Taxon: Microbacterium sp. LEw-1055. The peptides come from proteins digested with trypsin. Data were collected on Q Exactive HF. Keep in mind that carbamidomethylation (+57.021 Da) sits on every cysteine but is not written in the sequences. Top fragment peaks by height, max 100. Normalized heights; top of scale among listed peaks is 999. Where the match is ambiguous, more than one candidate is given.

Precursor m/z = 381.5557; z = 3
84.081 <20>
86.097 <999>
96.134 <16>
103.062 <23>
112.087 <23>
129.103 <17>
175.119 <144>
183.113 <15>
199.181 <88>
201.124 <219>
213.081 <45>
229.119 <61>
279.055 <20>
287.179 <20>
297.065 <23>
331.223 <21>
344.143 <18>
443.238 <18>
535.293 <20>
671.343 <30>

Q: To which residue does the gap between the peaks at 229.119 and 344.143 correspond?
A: Subtraction gives 115.024, which matches the residue mass of aspartate (D) (115.027).

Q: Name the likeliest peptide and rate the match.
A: VEDLLRELR
Certainty: 0.98

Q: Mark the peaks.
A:
86.10 L/I immonium
112.09 R-NH3 immonium
175.12 y1
201.12 a2
229.12 b2
287.18 y4^2
344.14 b3

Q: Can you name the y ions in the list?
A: y1 and y4.

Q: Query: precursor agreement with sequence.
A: We calculate m/z 381.5558, so the error is -0.2 ppm.

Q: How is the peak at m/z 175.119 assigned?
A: The signal at m/z 175.119 corresponds to y1, namely the last residue (R), charge 1+.